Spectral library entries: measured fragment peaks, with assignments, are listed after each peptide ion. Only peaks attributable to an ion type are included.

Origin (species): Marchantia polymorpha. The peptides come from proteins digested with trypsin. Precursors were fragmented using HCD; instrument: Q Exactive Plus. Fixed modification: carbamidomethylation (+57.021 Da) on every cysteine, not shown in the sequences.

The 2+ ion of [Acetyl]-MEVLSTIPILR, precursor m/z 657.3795
102.055;156 Imm-E
146.063;143 a1
174.058;401 b1
175.119;159 y1
185.165;76 internal VL-CO
201.123;137 internal LS
213.158;73 internal VL
229.116;91 internal EV
303.100;1000 b2
374.173;173 a3
402.168;582 b3
481.315;167 y4-NH3
498.340;441 y4
515.250;215 b4
611.421;155 y5
712.464;141 y6
799.502;819 y7
912.584;611 y8
Conf.: 99%

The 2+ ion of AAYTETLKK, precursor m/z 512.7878
115.087;498 a2
129.102;221 y1-H2O
130.086;69 y1-NH3
136.075;1000 Imm-Y
143.081;376 b2
147.112;146 y1
207.112;96 internal AY-CO
231.097;22 internal TE
235.108;35 internal AY
237.123;82 internal YT-CO
242.185;45 internal LK
247.107;22 internal YT-H2O
257.196;22 y2-H2O
265.117;69 internal YT
275.207;110 y2
306.144;70 b3
314.134;24 internal TET-H2O
332.144;32 internal TET
343.232;15 internal TLK
360.219;36 y6²⁺
388.291;40 y3
389.180;17 b4-H2O
407.190;26 b4
432.744;89 y7-H2O²⁺
441.749;482 y7²⁺
445.228;21 internal TETL
468.264;84 y8-H2O²⁺
477.266;188 y8²⁺
489.339;117 y4
495.209;26 internal YTET
503.782;61 parent-H2O²⁺
600.374;43 y5-H2O
618.381;238 y5
701.414;45 y6-H2O
719.428;617 y6
864.479;72 y7-H2O
882.491;559 y7
953.527;80 y8
Conf.: 99%

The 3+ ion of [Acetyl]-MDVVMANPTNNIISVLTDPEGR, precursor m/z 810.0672
102.055;84 Imm-E
187.107;190 internal SV
232.139;96 y2
289.083;283 b2
360.157;219 a3
388.151;1000 b3
458.234;922 y4
487.220;794 b4
540.275;214 internal PTNNI
573.260;154 y5
618.256;250 b5
674.304;369 y6
787.383;511 y7
861.938;114 y16-NH3²⁺
973.489;644 y9
1086.562;411 y10
Conf.: 99%

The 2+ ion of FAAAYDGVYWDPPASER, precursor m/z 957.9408
120.081;129 Imm-F
136.075;56 Imm-Y
175.119;50 y1
191.117;43 a2
214.119;22 internal AAA
219.112;122 b2
290.149;181 b3
361.188;66 b4
391.193;25 y3
421.171;27 internal AAYD
479.230;27 y8²⁺
559.287;30 y5
621.266;21 b6-H2O
638.325;21 y6-H2O
656.335;1000 y6
771.359;64 y7
777.353;26 b8-H2O
795.364;28 b8
1120.504;176 y9
1219.555;24 y10
1276.596;71 y11
1391.624;64 y12
1554.687;42 y13
Conf.: 99%

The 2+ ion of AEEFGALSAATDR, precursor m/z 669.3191
102.055;129 Imm-E
120.080;115 Imm-F
173.092;482 a2
175.118;306 y1
185.127;34 internal AL
201.086;1000 b2
205.096;38 internal FG
249.122;122 internal EF-CO
259.091;54 internal EE
276.133;92 internal FGA
277.118;55 internal EF
290.145;50 y2
312.117;29 b3-H2O
316.128;52 internal EFG-H2O
330.128;457 b3
334.137;30 internal EFG
391.191;96 y3
405.176;59 internal EFGA
449.202;44 a4
462.230;165 y4
477.195;34 b4
516.211;74 b5-H2O
533.266;283 y5
605.253;87 b6
620.298;868 y6
733.381;686 y7
804.418;259 y8
861.439;981 y9
1008.506;604 y10
1119.535;34 y11-H2O
1137.546;233 y11
Conf.: 99%

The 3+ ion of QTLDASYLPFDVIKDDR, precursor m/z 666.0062
101.071;74 a1
136.075;295 Imm-Y
175.118;183 y1
202.118;88 a2
212.102;130 b2-H2O
213.086;60 b2-NH3
223.107;77 internal SY-CO
229.117;98 internal LD
230.112;165 b2
251.102;141 internal SY
256.091;61 internal DAS-H2O
274.100;54 internal DAS
290.145;421 y2
300.154;38 internal LDA
304.128;93 internal ASY-H2O
322.138;63 internal ASY
325.186;56 b3-H2O
326.169;57 b3-NH3
360.154;161 internal PFD
405.170;68 y3
440.213;84 b4-H2O
441.197;237 b4-NH3
459.220;64 internal PFDV
504.255;46 y8²⁺
511.250;39 b5-H2O
512.234;50 b5-NH3
533.266;162 y4
552.786;972 y9²⁺
598.280;82 b6-H2O
609.328;250 y10²⁺
646.350;186 y5
660.000;175 parent-H2O³⁺
690.857;81 y11²⁺
734.372;118 y12²⁺
745.420;133 y6
761.344;177 b7-H2O
769.893;82 y13²⁺
827.410;61 y14²⁺
860.446;193 y7
874.425;158 b8-H2O
883.952;78 y15²⁺
1007.509;136 y8
1104.564;1000 y9
1217.648;76 y10
Conf.: 99%